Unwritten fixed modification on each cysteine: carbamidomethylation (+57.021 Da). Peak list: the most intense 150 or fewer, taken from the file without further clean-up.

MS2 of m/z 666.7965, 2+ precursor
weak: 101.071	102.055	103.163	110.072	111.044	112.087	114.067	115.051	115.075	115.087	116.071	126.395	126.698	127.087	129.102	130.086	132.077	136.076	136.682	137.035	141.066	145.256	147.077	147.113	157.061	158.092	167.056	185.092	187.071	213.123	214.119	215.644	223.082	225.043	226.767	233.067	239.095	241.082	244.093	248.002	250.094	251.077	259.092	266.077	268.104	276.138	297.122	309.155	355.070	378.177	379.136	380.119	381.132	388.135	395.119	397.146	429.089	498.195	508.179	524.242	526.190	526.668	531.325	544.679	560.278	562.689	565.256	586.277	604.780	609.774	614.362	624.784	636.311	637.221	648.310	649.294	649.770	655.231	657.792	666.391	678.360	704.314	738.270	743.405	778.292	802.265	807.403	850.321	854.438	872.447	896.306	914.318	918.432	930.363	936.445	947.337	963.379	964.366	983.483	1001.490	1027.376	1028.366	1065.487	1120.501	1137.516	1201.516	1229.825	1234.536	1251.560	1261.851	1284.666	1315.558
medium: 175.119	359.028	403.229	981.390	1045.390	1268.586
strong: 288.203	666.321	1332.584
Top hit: NH(ox)EEEM(ox)KDLR [very likely]
Molecular formula: C52H85N17O22S | Theoretical neutral mass: 1331.5776 Da | Mass error: +0.7 ppm | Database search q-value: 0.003 | From protein: Keratin, type I cytoskeletal 10 (KRT10, P13645) | Residues: 286-295 | Precursor neutral mass: 1331.578 Da | Stretches of unproven order: none
Matched peaks:
  102.06 imm E
  110.07 imm H
  112.09 imm R-17
  158.09 y1-17
  175.12 y1
  241.08 internal-EE-18
  250.09 b2-18
  251.08 b2-17
  259.09 internal-EE
  268.10 b2
  276.14 internal-M(ox)K
  288.20 y2
  379.14 b3-18
  380.12 b3-17
  388.14 internal-EEE
  397.15 b3
  403.23 y3
  498.20 a4
  508.18 b4-18
  524.24 y8-18^2
  526.19 b4
  531.33 y4
  609.77 y9^2
  614.36 y5-64
  637.22 b5-18
  655.23 b5
  657.79 precursor-18^2
  678.36 y5
  738.27 b6-64
  743.41 y6-64
  802.27 b6
  807.40 y6
  872.45 y7-64
  918.43 y7-18
  930.36 b7
  936.45 y7
  981.39 b8-64
  1001.49 y8-64
  1027.38 b8-18
  1028.37 b8-17
  1045.39 b8
  1065.49 y8
  1201.52 y9-17
  1332.58 precursor

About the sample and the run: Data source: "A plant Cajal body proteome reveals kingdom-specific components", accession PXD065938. The sample comes from Nicotiana benthamiana. The digesting enzyme was trypsin. Fragment m/z values are singly charged equivalents where a charge could be assigned, and as recorded otherwise.